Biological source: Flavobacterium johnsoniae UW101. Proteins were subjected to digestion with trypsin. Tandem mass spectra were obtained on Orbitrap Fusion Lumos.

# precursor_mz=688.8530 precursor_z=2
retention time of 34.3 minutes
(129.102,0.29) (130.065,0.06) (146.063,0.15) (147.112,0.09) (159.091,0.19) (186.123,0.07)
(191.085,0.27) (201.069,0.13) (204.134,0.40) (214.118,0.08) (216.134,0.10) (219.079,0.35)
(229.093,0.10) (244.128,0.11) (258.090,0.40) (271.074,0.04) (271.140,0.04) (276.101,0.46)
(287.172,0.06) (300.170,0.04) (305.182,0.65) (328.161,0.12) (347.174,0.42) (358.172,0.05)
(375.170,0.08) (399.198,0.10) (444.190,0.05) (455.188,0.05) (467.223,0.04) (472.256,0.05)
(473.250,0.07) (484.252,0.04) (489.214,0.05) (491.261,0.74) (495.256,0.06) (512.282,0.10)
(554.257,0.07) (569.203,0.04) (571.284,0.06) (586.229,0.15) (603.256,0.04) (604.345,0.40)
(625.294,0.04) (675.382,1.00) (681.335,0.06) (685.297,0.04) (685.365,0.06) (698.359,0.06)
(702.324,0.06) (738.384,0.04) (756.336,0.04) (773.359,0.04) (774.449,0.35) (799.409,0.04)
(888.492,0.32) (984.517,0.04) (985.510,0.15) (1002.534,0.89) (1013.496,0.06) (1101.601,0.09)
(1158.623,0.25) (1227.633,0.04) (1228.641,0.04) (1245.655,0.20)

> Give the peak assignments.
147.11 (y1+); 204.13 (y2+); 305.18 (y3+); 491.26 (y4+); 604.35 (y5+); 675.38 (y6+); 774.45 (y7+); 888.49 (y8+); 1002.53 (y9+); 1101.60 (y10+); 1158.62 (y11+); 1245.66 (y12+); 219.08 (b2+); 276.10 (b3+); 375.17 (b4+); 489.21 (b5+); 603.26 (b6+); 702.32 (b7+); 773.36 (b8+); 129.10 (y1-H2O+); 186.12 (y2-H2O+); 287.17 (y3-H2O+); 473.25 (y4-H2O+); 984.52 (y9-H2O+); 985.51 (y9-NH3+); 201.07 (b2-H2O+); 258.09 (b3-H2O+); 586.23 (b6-NH3+); 685.30 (b7-NH3+); 756.34 (b8-NH3+); 191.09 (a2+); 347.17 (a4+); 214.12 (VN internal); 229.09 (NN internal); 244.13 (SGV internal); 271.14 (GVN internal); 300.17 (LW internal); 328.16 (VNN internal); 358.17 (SGVN internal); 399.20 (NNVA internal); 472.26 (ALWT internal); 159.09 (W immonium)

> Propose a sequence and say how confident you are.
* MSGVNNVALWTGK (99%)

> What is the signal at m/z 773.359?
You are looking at b8+ at m/z 773.359, which corresponds to the first 8 residues (MSGVNNVA), charge 1+.

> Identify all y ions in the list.
y1, y2, y3, y4, y5, y6, y7, y8, y9, y10, y11 and y12.

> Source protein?
Aconitase (Fjoh_1951, A5FII7), residues 245 to 257.